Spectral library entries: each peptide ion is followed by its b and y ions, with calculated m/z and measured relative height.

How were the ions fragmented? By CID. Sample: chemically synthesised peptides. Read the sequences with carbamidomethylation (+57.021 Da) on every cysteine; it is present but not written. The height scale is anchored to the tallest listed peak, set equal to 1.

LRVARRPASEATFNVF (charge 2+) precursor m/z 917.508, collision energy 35
834.968:1.00 <b15^2>
785.434:0.93 <b14^2>
1238.616:0.71 <y11>
752.500:0.64 <b6>
568.836:0.57 <b10^2>
1082.515:0.43 <y10>
596.399:0.29 <b5>
782.915:0.29 <y14^2>
728.413:0.21 <b13^2>
504.315:0.14 <b9^2>
604.355:0.14 <b11^2>
698.351:0.14 <y6>
860.966:0.14 <y15^2>
654.878:0.07 <b12^2>
733.381:0.07 <y13^2>
827.393:0.07 <y7>
1007.622:0.07 <b9>
1564.823:0.07 <y14>

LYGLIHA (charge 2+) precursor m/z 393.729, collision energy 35
510.303:1.00 <y5>
277.155:0.34 <b2>
673.367:0.09 <y6>
340.198:0.06 <y3>
349.205:0.05 <b6^2>
334.176:0.03 <b3>
227.114:0.02 <y2>
447.260:0.02 <b4>
453.282:0.02 <y4>
337.187:0.01 <y6^2>

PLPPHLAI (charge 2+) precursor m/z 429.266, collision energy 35
647.388:1.00 <y6>
211.144:0.42 <b2>
363.719:0.20 <b7^2>
324.197:0.16 <y6^2>
328.200:0.08 <b6^2>
316.223:0.06 <y3>
542.309:0.03 <b5>
726.430:0.03 <b7>
132.102:0.02 <y1>
203.139:0.02 <y2>
380.739:0.02 <y7^2>
405.250:0.02 <b4>
550.335:0.02 <y5>
655.393:0.02 <b6>
227.145:0.01 <y4^2>

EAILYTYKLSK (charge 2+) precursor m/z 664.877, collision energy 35
902.498:1.00 <y7>
739.435:0.62 <y6>
1015.582:0.58 <y8>
564.837:0.22 <y9^2>
638.387:0.20 <y5>
314.171:0.19 <b3>
508.295:0.17 <y8^2>
347.229:0.08 <y3>
1095.609:0.08 <b9>
475.324:0.07 <y4>
600.355:0.07 <y10^2>
1128.666:0.07 <y9>
201.087:0.06 <b2>
427.255:0.06 <b4>
1182.641:0.06 <b10>
234.145:0.05 <y2>
451.753:0.05 <y7^2>
590.318:0.04 <b5>
591.824:0.02 <b10^2>
691.366:0.02 <b6>
854.429:0.02 <b7>
982.524:0.02 <b8>